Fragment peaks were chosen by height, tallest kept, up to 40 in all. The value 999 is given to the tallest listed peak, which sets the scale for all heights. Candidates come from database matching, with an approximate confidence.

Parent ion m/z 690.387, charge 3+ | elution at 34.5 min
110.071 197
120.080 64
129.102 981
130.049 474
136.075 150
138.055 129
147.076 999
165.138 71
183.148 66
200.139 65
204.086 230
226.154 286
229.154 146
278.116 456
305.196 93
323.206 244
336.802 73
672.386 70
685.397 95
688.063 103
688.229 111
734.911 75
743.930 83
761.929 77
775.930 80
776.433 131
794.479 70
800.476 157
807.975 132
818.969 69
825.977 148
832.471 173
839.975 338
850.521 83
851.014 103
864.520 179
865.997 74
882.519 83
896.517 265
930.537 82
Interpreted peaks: y1 = 147.08 | y1-NH3 = 130.05 | y2 = 278.12 | b15^2+ = 839.98 | b2 = 226.15 | b16^2+ = 896.52 | b3 = 323.21 | b3-H2O = 305.20 | b13^2+ = 734.91
Proposed peptide: KPPKPVSKMRM[+15.9949]ATPLLMQ (tentative, 45%) / KPPKPVSKM[+15.9949]RMATPLLMQ (tentative, 45%)
Localization is not certain.
Protein match: HLA class II histocompatibility antigen gamma chain (CD74, P04233) | Precursor neutral mass: 2068.139 Da

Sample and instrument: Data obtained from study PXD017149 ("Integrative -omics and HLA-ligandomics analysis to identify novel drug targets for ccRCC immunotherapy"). The sample derives from Homo sapiens. HLA ligandomics of clear cell renal cell carcinoma tumors, paired non-tumor kidney tissue and benign tissues was used to find tumor-exclusive HLA-presented peptides. These were intersected with ccRCC-enriched pathway genes from transcriptomics to propose immunotherapy targets. Sample conditions: material: tumor tissue; clinical group: clear cell renal cell carcinoma; extract: HLA class II peptides (Tü39 and L243 immunoprecipitation). Digestion: none; peptides measured without protease treatment. Note that the data were acquired on LTQ Orbitrap with HCD fragmentation.